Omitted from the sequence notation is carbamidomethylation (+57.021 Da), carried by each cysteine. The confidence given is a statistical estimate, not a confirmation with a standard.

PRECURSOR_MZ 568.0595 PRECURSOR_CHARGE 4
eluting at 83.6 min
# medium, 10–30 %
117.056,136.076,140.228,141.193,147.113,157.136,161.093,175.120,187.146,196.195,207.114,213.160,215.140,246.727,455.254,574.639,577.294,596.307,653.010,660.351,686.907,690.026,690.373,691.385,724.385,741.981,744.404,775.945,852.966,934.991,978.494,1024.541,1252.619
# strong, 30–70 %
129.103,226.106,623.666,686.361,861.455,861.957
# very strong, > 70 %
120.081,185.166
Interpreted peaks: 120.081 is Imm-F, 129.103 is y1-18, 147.113 is y1, 185.166 is a2, 187.146 is internal LT-28, 213.160 is b2, 215.140 is internal LT, 455.254 is y8^2, 574.639 is y16^3, 577.294 is y5-18, 623.666 is y17^3, 686.361 is y19^3, 690.373 is y12^2, 724.385 is b14^2, 861.455 is y16^2, 861.957 is y16^2+i, 934.991 is y17^2, 978.494 is y18^2, 1024.541 is y9
Likeliest peptide: VLTSFGDAVKNLDSVKETFAK
Certainty: 90%
Other possibilities: none close
Calculated monoisotopic mass: 2268.2002 Da | Intensity explained: 65% | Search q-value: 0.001 | Precursor neutral mass: 2268.209 Da | Order not shown by the fragments: V1-L2, G6-V9, K10-L12, V15-A20

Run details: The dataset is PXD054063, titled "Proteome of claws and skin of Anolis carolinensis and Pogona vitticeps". Organisms in this study: Anolis carolinensis and Pogona vitticeps. Sample details: material: back skin. The enzyme used for digestion was trypsin. Instrument: Orbitrap Exploris 480, HCD.